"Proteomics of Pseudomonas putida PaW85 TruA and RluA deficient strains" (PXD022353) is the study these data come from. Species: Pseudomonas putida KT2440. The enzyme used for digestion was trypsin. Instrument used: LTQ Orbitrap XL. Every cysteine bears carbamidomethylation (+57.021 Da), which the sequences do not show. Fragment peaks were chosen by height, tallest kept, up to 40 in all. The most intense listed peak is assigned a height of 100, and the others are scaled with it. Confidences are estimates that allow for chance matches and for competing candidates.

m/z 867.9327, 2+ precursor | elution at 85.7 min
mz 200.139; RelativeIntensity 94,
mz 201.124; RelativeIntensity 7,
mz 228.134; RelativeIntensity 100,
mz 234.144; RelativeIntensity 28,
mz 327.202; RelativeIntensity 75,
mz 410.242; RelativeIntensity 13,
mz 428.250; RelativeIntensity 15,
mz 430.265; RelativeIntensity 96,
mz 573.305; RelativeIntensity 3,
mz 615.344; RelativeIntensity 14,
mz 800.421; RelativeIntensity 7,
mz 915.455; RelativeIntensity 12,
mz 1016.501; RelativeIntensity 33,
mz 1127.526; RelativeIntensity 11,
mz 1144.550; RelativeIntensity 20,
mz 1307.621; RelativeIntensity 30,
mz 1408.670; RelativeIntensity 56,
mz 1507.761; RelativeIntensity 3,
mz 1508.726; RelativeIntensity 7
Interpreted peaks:
| m/z | ion |
|---|---|
| 200.139 | a2 |
| 201.124 | int(VT) |
| 228.134 | b2 |
| 234.144 | y2 |
| 327.202 | b3 |
| 410.242 | b4-H2O |
| 428.250 | b4 |
| 430.265 | y4 |
| 573.305 | b5-H2O |
| 615.344 | y6 |
| 800.421 | y8 |
| 915.455 | y9 |
| 1016.501 | y10 |
| 1127.526 | y11-NH3 |
| 1144.550 | y11 |
| 1307.621 | y12 |
| 1408.670 | y13 |
Likeliest peptide: NLVTYQTDANGQPVSK
Match confidence: secure, 99%
PTMs: none
Elemental formula: C74H119N21O27
Matched intensity: 98%
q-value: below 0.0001
Protein: Succinate--CoA ligase [ADP-forming] subunit beta (sucC, Q88FB2)
Location: 80-95
Stretches of unproven order: N1-L2, A9-N10, G11-Q12, P13-V14, S15-K16